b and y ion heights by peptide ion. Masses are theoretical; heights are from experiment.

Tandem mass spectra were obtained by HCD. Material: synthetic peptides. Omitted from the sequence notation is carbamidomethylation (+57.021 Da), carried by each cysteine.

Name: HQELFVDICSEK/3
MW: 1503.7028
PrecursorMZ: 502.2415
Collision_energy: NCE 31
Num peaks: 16
147.113 11 y1
254.629 2 b4^2
266.125 23 b2
276.155 8 y2
363.187 21 y3
395.167 37 b3
508.251 79 b4
523.218 55 y4
555.779 3 y9^2
636.302 42 y5
655.320 83 b5
751.329 100 y6
754.388 4 b6
850.398 27 y7
869.415 14 b7
997.466 3 y8

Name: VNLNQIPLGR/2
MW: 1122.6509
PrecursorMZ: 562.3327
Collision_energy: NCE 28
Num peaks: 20
175.119 2 y1
214.119 45 b2
232.140 6 y2
327.203 10 b3
342.214 1 y6^2
345.224 2 y3
399.235 1 y7^2
441.246 5 b4
442.277 100 y4
455.777 5 y8^2
512.799 3 y9^2
555.361 27 y5
569.304 8 b5
682.388 7 b6
683.420 24 y6
779.441 1 b7
797.463 42 y7
892.525 1 b8
910.547 29 y8
1024.590 4 y9

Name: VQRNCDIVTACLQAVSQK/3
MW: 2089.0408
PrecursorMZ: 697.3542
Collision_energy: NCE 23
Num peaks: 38
147.113 15 y1
228.134 2 b2
275.171 7 y2
362.203 100 y3
384.235 2 b3
387.172 24 b6^2
387.229 5 y7^2
443.714 50 b7^2
461.272 29 y4
467.245 22 y8^2
493.248 37 b8^2
502.763 15 y9^2
532.309 44 y5
543.772 31 b9^2
553.287 38 y10^2
579.290 20 b10^2
602.821 13 y11^2
658.309 2 b5
659.306 27 b11^2
660.367 56 y6
715.848 13 b12^2
773.336 12 b6
773.452 40 y7
779.877 18 b13^2
815.395 41 b14^2
864.930 24 b15^2
886.420 54 b7
908.446 3 b16^2
933.482 76 y8
972.475 3 b17^2
985.488 49 b8
1004.519 43 y9
1086.536 12 b9
1105.567 72 y10
1157.573 14 b10
1204.635 14 y11
1317.604 2 b11
1430.688 2 b12

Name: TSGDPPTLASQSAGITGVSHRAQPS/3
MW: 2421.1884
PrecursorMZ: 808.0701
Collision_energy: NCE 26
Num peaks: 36
189.087 19 b2
203.103 12 y2
246.108 3 b3
361.135 34 b4
391.699 3 y7^2
458.188 8 b5
469.744 2 y9^2
520.268 6 y10^2
558.299 3 y5
605.320 2 y12^2
640.839 2 y13^2
684.355 3 y14^2
695.358 6 y6
748.384 2 y15^2
769.373 6 b8
782.390 11 y7
791.900 10 y16^2
827.419 15 y17^2
840.410 2 b9
881.459 2 y8
883.961 8 y18^2
934.485 5 y19^2
938.480 7 y9
983.011 39 y20^2
1011.006 1 b21^2
1031.537 100 y21^2
1039.528 8 y10
1055.500 2 b11
1089.051 4 y22^2
1110.554 2 b23^2
1117.562 12 y23^2
1209.633 3 y12
1270.591 1 b14
1280.671 2 y13
1367.703 2 y14
1582.793 1 y16

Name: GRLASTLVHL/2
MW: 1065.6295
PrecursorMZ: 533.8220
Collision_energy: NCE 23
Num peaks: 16
132.102 1 y1
214.130 1 b2
269.161 54 y2
350.211 1 b7^2
368.229 6 y3
399.745 2 b8^2
468.275 100 b9^2
481.313 1 y4
582.361 1 y5
586.331 2 b6
669.393 1 y6
699.415 12 b7
740.430 1 y7
798.483 91 b8
853.514 2 y8
935.542 1 b9

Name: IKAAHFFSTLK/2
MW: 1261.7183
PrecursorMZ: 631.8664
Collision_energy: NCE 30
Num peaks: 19
147.113 42 y1
242.186 22 b2
260.197 19 y2
313.223 10 b3
361.245 3 y3
384.261 4 b4
440.240 11 y7^2
448.277 5 y4
511.277 43 y9^2
521.319 6 b5
575.324 61 y10^2
595.345 13 y5
742.413 25 y6
879.472 31 y7
950.509 30 y8
1003.536 21 b9
1021.547 100 y9
1116.620 13 b10
1149.641 4 y10

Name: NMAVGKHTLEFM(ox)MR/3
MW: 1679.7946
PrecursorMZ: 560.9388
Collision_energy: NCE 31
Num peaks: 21
175.119 10 y1
227.101 1 y3^2
246.091 40 b2
306.159 3 y2
317.128 25 b3
416.196 2 b4
453.195 3 y3
540.752 25 y8^2
600.263 13 y4
601.313 9 b6
604.799 5 y9^2
633.310 30 y10^2
682.844 43 y11^2
688.328 6 b12^2
718.363 100 y12^2
729.306 22 y5
753.849 3 b13^2
783.883 10 y13^2
842.390 15 y6
943.438 18 y7
1080.496 15 y8

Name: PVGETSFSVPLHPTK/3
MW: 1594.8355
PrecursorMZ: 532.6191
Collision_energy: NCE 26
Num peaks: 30
147.113 1 y1
197.128 5 b2
241.640 1 y4^2
248.160 1 y2
254.150 1 b3
345.213 12 y3
346.708 46 y6^2
383.193 5 b4
396.242 3 y7^2
439.758 1 y8^2
482.272 6 y4
484.240 4 b5
513.293 2 y9^2
571.272 10 b6
595.356 3 y5
607.332 1 y11^2
626.322 2 b12^2
671.854 1 y12^2
692.409 100 y6
700.364 11 y13^2
718.341 8 b7
725.372 1 b14^2
749.899 3 y14^2
791.477 6 y7
805.373 14 b8
878.509 11 y8
904.441 2 b9
1025.578 1 y9
1112.610 1 y10
1114.578 1 b11